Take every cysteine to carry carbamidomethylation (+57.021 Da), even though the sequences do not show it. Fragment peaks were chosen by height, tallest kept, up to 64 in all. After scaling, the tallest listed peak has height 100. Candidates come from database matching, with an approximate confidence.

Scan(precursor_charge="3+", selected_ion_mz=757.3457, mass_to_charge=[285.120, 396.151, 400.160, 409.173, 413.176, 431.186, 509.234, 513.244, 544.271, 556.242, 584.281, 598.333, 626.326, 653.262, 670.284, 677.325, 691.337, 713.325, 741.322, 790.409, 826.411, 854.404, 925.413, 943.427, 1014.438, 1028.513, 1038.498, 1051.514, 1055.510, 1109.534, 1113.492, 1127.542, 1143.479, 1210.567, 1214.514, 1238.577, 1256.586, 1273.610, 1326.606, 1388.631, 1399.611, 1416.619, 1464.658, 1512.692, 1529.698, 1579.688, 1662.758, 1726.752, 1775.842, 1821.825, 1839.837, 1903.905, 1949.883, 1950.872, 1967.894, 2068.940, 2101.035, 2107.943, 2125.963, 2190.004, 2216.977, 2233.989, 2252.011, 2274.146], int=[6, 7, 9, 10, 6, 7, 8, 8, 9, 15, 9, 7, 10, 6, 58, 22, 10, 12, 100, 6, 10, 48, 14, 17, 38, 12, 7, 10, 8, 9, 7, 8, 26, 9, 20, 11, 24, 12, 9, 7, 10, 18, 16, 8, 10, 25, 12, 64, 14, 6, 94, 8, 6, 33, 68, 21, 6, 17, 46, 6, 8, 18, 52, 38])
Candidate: GSGTQLFDHIAECLANFM(+15.99)DK
Certainty: 0.99
Next best: nothing close
Modified residues: oxidation on M18; Elemental formula: C97H148N26O33S2; Precursor mass error: +0.4 ppm; Bond coverage: 16 of 19; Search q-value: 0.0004; Residues whose order the peaks leave open: G1-S2, M18-K20
Interpreted peaks:
409.173  y3
556.242  y4
670.284  y5
741.322  y6
854.404  y7
1014.438  y8
1143.479  y9
1214.514  y10
1464.658  y12
1579.688  y13
1726.752  y14
1839.837  y15
1967.894  y16
2068.940  y17
2125.963  y18
431.186  b5
544.271  b6
691.337  b7
943.427  b9
1127.542  b11
1256.586  b12
1416.619  b13
1529.698  b14
653.262  y5-NH3
677.325  y6-CH4SO
790.409  y7-CH4SO
1662.758  y14-CH4SO
1775.842  y15-CH4SO
1821.825  y15-H2O
1903.905  y16-CH4SO
1949.883  y16-H2O
1950.872  y16-NH3
2107.943  y18-H2O
285.120  b4-H2O
413.176  b5-H2O
925.413  b9-H2O
1038.498  b10-H2O
1109.534  b11-H2O
1238.577  b12-H2O
1388.631  a13
400.160  int. FDH
513.244  int. LFDH

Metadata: Species: Mus musculus. Protease used: trypsin. Mass spectrometer used: timsTOF Pro. Fragments with a clear isotope pattern were recalculated as singly charged ions.